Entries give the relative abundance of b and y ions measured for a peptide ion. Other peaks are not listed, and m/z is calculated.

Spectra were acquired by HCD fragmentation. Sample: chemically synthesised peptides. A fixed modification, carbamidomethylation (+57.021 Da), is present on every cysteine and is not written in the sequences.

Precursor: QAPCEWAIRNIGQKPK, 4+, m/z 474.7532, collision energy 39
147.113|42 <y1>
200.103|11 <b2>
244.166|100 <y2>
297.156|10 <b3>
335.716|2 <y6^2>
372.261|10 <y3>
470.788|8 <y8^2>
500.319|2 <y4>
527.330|14 <y9^2>
557.341|14 <y5>
562.849|33 <y10^2>
566.303|2 <y14^3>
586.229|2 <b5>
655.888|16 <y11^2>
670.425|2 <y6>
720.410|7 <y12^2>
784.468|3 <y7>
800.425|10 <y13^2>

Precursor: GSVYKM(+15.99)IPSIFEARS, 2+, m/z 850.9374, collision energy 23
244.129|10 <b3>
262.151|2 <y2>
333.188|13 <y3>
407.193|17 <b4>
462.231|6 <y4>
535.287|9 <b5>
609.299|10 <y5>
647.845|26 <y11^2>
682.323|16 <b6>
722.383|2 <y6>
729.376|31 <y12^2>
778.911|10 <y13^2>
795.407|59 <b7>
798.416|14 <b14^2>
822.427|9 <y14^2>
906.468|100 <y8>
1019.552|21 <y9>
1092.576|4 <b10>
1166.587|37 <y10>
1239.644|2 <b11>
1294.682|10 <y11>
1368.687|4 <b12>

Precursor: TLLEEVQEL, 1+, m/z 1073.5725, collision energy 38
132.102|12 <y1>
215.139|100 <b2>
328.223|22 <b3>
457.266|15 <b4>
586.308|6 <b5>

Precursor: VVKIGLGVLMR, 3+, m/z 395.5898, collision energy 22
175.119|5 <y1>
199.144|11 <b2>
210.125|10 <y3^2>
259.660|5 <y4^2>
288.170|2 <y5^2>
305.718|2 <b6^2>
306.159|21 <y2>
334.229|2 <b7^2>
344.712|1 <y6^2>
383.763|2 <b8^2>
419.243|71 <y3>
429.765|2 <y8^2>
440.305|1 <b9^2>
493.813|100 <y9^2>
497.345|3 <b5>
518.312|8 <y4>
543.347|71 <y10^2>
575.333|29 <y5>
610.429|5 <b6>
667.450|24 <b7>
688.417|2 <y6>
745.439|16 <y7>
766.519|7 <b8>
858.523|22 <y8>

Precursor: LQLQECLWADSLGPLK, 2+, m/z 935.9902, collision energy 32
147.113|5 <y1>
242.150|100 <b2>
355.234|17 <b3>
357.250|9 <y3>
414.271|37 <y4>
527.355|11 <y5>
612.335|3 <b5>
614.387|31 <y6>
729.414|24 <y7>
800.451|45 <y8>
986.531|61 <y9>
1099.615|22 <y10>
1259.645|39 <y11>
1388.688|50 <y12>
1516.746|26 <y13>
1629.830|25 <y14>

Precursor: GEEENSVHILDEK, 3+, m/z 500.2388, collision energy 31
147.113|48 <y1>
187.071|100 <b2>
276.155|82 <y2>
377.708|16 <y6^2>
391.182|22 <y3>
470.759|22 <y8^2>
504.266|27 <y4>
527.780|39 <y9^2>
592.301|31 <y10^2>
617.350|28 <y5>
656.823|69 <y11^2>
754.409|49 <y6>
853.478|12 <y7>

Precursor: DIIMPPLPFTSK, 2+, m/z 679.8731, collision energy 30
147.113|6 <y1>
229.118|49 <b2>
342.202|54 <b3>
443.755|35 <y8^2>
509.276|7 <y9^2>
579.314|17 <y5>
789.451|13 <y7>
886.503|100 <y8>
1017.544|15 <y9>

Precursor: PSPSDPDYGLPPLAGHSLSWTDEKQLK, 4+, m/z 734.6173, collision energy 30
147.113|35 <y1>
185.092|37 <b2>
260.197|22 <y2>
388.255|15 <y3>
431.237|15 <y7^2>
484.204|72 <b5>
516.350|14 <y4>
524.277|7 <y8^2>
567.793|7 <y9^2>
603.988|14 <y16^3>
636.339|85 <y17^3>
645.393|19 <y5>
696.284|69 <b7>
736.381|28 <y12^2>
764.891|10 <y13^2>
800.410|19 <y14^2>
856.952|16 <y15^2>
861.468|31 <y7>
905.478|52 <y16^2>
916.368|83 <b9>
954.005|100 <y17^2>
1029.452|33 <b10>
1134.579|19 <y9>

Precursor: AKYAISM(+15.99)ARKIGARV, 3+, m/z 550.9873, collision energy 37
118.086|3 <y1>
200.139|32 <b2>
363.203|15 <b3>
391.199|5 <b7^2>
400.267|1 <y7^2>
402.246|5 <y4>
434.240|4 <b4>
435.785|2 <y8^2>
509.303|2 <y9^2>
515.330|2 <y5>
552.819|15 <y10^2>
609.361|19 <y11^2>
643.425|6 <y6>
644.880|100 <y12^2>
726.411|62 <y13^2>